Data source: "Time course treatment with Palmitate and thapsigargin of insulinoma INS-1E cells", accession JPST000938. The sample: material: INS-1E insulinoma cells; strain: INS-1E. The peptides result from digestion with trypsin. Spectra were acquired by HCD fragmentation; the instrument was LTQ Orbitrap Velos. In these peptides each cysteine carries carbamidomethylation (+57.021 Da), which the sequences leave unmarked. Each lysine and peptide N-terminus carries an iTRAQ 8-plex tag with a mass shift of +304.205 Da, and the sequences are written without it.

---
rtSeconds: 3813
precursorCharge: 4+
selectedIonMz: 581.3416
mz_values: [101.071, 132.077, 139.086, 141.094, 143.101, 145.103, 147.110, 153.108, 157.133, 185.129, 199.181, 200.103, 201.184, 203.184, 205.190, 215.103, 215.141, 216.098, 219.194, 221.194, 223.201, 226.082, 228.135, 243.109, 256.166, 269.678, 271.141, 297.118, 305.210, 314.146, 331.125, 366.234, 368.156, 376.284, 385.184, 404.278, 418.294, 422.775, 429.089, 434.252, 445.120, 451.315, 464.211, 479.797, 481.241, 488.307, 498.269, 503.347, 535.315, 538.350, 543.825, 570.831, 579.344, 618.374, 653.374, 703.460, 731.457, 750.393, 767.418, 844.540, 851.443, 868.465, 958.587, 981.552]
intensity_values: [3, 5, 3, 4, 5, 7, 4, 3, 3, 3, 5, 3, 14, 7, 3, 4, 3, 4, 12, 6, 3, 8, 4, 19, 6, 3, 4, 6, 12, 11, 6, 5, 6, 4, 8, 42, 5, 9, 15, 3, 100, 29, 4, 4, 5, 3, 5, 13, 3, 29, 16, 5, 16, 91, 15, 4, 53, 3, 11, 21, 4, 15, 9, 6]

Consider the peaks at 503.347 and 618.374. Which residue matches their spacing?
Gap: 115.027 | Match: aspartate (D) | Residue mass: 115.027

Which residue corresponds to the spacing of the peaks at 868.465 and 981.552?
The match is leucine or isoleucine (L/I): gap 113.087, residue mass 113.084.

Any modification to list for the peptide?
The answer is no.

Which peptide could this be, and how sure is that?
* VVDLLNQAALITNDSK: 0.99

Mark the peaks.
imm Q at 101.071, int AL-CO at 157.133, int AL at 185.129, int QA at 200.103, int VD at 215.103, int IT at 215.141, int TN at 216.098, int LN at 228.135, int NQ at 243.109, int AAL at 256.166, y2++ at 269.678, int QAA at 271.141, cleaved tag at 305.210, int NQA at 314.146, int TND at 331.125, a1 at 376.284, int NQAA at 385.184, b1 at 404.278, y1 at 451.315, b2 at 503.347, y2 at 538.350, b3 at 618.374, y3 at 653.374, a4 at 703.460, b4 at 731.457, y4-NH3 at 750.393, y4 at 767.418, b5 at 844.540, y5-NH3 at 851.443, y5 at 868.465, b6 at 958.587, y6 at 981.552

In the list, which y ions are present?
y1, y2, y3, y4, y5 and y6.

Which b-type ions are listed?
b1, b2, b3, b4, b5 and b6.

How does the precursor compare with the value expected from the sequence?
Calculated m/z: 581.3427; error: -1.8 ppm.